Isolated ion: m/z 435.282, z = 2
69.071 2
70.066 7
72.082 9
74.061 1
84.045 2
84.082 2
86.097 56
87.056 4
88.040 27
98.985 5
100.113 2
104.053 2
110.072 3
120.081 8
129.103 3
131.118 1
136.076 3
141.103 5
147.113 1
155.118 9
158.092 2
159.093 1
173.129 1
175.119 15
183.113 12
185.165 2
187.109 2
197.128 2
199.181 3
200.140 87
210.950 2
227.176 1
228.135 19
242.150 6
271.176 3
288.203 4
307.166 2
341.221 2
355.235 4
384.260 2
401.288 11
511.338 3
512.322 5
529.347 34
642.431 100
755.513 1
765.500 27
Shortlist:
1. NIIQLLR, 75%
2. NIIQILR, 10%
3. NLLQLLR, 10%
Fragment matches under the best match: 84.045 imm(Q-17), 86.097 imm(L/I), 87.056 a(1), 158.092 y(1)-17, 175.119 y(1), 199.181 int(II-28), 200.140 a(2), 227.176 int(II), 228.135 b(2), 242.150 int(IQ), 271.176 y(2)-17, 288.203 y(2), 341.221 b(3), 355.235 int(IIQ), 384.260 y(3)-17, 401.288 y(3), 511.338 y(4)-18, 512.322 y(4)-17, 529.347 y(4), 642.431 y(5), 755.513 y(6)

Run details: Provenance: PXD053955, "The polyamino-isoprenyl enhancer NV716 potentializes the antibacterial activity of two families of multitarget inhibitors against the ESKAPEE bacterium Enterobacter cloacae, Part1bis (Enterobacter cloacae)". The sample was obtained from Enterobacter cloacae. Sample conditions: strain: ATCC 23355; material: cell lysate; extract: streptavidin enrichment of click-labelled proteins. The digest was prepared with trypsin. Mass spectrometer: Q Exactive Plus. The peak lists were processed by MaxQuant, which moves fragments of known charge to their 1+ m/z.